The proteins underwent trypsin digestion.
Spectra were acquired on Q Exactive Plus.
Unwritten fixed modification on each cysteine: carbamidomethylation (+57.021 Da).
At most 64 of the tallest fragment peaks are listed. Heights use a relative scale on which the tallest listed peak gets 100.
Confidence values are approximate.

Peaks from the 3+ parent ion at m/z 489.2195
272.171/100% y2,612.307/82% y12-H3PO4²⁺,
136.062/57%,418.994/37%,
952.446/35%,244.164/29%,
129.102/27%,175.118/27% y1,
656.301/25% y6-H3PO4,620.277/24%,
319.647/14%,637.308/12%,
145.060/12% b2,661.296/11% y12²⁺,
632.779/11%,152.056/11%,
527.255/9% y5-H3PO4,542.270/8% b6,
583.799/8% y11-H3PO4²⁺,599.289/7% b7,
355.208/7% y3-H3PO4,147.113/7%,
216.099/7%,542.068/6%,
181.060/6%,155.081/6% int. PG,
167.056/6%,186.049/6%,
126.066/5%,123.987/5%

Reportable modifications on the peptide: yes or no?
Yes, the peptide is modified: phosphorylation on T12.

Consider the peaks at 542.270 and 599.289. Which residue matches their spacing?
The residue mass of glycine (G) is 57.021, which matches the gap of 57.019.

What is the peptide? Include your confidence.
GSGSRPGIEGDT[+79.9663]PR - 99%

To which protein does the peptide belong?
Isoform LCRMP-4 of Dihydropyrimidinase-related protein 3 (DPYSL3, Q14195-2), residues 74 to 87.

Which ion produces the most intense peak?
The ion observed at m/z 272.171 is y2. It represents the last 2 residues (PR), charge 1+.